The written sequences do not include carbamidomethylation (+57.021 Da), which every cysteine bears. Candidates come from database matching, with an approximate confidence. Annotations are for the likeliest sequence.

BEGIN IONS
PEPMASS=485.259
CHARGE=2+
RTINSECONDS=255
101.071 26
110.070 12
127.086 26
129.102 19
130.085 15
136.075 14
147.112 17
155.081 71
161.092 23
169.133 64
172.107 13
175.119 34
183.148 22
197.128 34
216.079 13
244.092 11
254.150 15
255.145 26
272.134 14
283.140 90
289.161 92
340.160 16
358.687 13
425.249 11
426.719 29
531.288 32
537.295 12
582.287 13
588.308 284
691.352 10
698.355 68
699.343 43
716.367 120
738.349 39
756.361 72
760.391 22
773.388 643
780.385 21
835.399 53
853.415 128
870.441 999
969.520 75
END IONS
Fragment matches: 175.119 -> y1 +R; 289.161 -> y2 +N; 531.288 -> y4 +LE; 588.308 -> y5 +G; 716.367 -> y6 +Q; 358.687 -> y6++; 773.388 -> y7 +G; 870.441 -> y8 +P; 197.128 -> b2 +VP; 254.150 -> b3 +G; 272.134 -> y2-NH3; 698.355 -> y6-H2O; 699.343 -> y6-NH3; 756.361 -> y7-NH3; 853.415 -> y8-NH3; 426.719 -> y8-H2O++; 169.133 -> a2; 127.086 -> PG-CO internal; 155.081 -> PG internal; 244.092 -> EN internal; 283.140 -> PGQ internal; 340.160 -> PGQG internal; 582.287 -> PGQGLE internal; 101.071 -> imm. Q
Peptide call: VPGQGLENR [99%]
Share of listed intensity explained: 88% | Order not shown by the fragments: L6-E7

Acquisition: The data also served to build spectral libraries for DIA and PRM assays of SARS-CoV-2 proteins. The sample was digested using trypsin. Measured on Orbitrap Fusion Lumos.